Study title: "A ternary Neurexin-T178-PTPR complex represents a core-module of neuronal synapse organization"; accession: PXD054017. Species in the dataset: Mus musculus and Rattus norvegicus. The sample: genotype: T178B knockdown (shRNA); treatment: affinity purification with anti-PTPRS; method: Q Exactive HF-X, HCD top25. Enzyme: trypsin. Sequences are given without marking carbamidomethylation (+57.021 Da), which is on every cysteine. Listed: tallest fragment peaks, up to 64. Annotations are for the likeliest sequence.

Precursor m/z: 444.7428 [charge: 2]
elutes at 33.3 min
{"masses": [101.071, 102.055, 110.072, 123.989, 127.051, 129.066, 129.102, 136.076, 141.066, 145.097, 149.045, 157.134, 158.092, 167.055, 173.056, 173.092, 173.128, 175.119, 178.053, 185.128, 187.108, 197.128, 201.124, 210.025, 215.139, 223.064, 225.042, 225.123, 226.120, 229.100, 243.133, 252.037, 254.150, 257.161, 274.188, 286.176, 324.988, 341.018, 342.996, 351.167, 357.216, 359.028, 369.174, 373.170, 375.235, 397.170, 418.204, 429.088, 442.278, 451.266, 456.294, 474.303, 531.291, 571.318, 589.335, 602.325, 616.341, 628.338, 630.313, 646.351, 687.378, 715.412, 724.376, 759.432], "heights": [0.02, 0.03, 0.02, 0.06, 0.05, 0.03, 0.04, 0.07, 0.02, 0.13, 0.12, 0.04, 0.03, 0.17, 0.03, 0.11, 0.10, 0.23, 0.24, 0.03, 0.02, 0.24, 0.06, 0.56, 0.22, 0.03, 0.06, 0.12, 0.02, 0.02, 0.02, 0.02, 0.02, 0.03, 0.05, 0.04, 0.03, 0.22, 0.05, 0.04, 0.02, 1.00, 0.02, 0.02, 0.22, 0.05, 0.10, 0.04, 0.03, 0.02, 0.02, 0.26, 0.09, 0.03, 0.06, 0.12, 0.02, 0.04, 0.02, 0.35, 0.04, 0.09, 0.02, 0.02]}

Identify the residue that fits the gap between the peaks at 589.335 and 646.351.
Gap of 57.016 observed, consistent with residue mass 57.021 for glycine (G).

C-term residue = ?
R (arginine).

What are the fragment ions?
* 175.119 = y1+ +R
* 274.188 = y2+ +V
* 375.235 = y3+ +T
* 474.303 = y4+ +V
* 589.335 = y5+ +D
* 646.351 = y6+ +G
* 759.432 = y7+ +L
* 243.133 = b2+ +EL
* 158.092 = y1-NH3+
* 257.161 = y2-NH3+
* 456.294 = y4-H2O+
* 571.318 = y5-H2O+
* 628.338 = y6-H2O+
* 225.123 = b2-H2O+
* 397.170 = b4-H2O+
* 102.055 = a1+
* 215.139 = a2+
* 373.170 = int(GDVT)

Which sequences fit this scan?
ELGDVTVR
Probability: 0.99
Alternatives: none in contention
Likely also present: TALALGADR, charge 2, m/z 444.25; its peaks: b2+ 173.092, b3+ 286.176, b4+ 357.216, y4+ 418.204, y5+ 531.291, y6+ 602.325, y7+ 715.412